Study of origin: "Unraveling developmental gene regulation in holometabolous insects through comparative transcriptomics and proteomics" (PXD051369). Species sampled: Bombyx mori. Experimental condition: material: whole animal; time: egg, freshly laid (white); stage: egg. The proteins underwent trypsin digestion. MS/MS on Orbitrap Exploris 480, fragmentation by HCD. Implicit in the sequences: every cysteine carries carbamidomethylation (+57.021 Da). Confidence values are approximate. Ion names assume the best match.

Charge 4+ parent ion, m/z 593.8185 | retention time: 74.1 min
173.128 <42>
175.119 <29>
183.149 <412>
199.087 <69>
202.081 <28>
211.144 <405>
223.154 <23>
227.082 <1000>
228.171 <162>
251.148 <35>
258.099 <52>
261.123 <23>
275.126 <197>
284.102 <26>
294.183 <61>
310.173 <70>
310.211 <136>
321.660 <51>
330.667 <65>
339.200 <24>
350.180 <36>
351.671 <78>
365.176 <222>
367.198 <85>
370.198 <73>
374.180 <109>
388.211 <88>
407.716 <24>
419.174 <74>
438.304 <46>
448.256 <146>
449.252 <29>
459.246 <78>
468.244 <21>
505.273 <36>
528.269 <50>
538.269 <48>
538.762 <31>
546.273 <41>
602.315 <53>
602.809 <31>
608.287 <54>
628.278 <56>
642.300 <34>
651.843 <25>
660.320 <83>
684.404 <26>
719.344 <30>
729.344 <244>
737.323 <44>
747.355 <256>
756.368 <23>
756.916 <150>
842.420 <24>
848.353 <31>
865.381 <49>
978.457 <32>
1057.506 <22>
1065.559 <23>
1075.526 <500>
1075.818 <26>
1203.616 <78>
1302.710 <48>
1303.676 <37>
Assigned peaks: 294.183 y2 +FK, 448.256 y4 +PG, 608.287 y5 +C, 737.323 y6 +E, 865.381 y7 +Q, 978.457 y8 +L, 1075.526 y9 +P, 538.269 y9²⁺, 1203.616 y10 +K, 602.315 y10²⁺, 1302.710 y11 +V, 651.843 y11²⁺, 756.916 y13²⁺ +PI, 275.126 b2 +HH, 388.211 b3 +I, 459.246 b4 +A, 546.273 b5 +S, 660.320 b6 +N, 330.667 b6²⁺, 747.355 b7 +S, 374.180 b7²⁺, 848.353 y7-NH3, 1057.506 y9-H2O, 370.198 b3-H2O, 528.269 b5-H2O, 642.300 b6-H2O, 321.660 b6-H2O²⁺, 729.344 b7-H2O, 365.176 b7-H2O²⁺, 842.420 b8-H2O, 183.149 int LP-CO, 202.081 int SN, 211.144 int LP, 223.154 int HI-CO, 228.171 int VK, 251.148 int HI, 310.211 int PIV, 468.244 int PLQE, 628.278 int PLQEC
Proposed sequence: HHIASNSLPIVKPLQECPGFK, 0.99
PTMs: only the fixed ones
Calculated mass: 2371.2471 Da
Share of listed intensity explained: 68%
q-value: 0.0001
Measured neutral mass: 2371.245 Da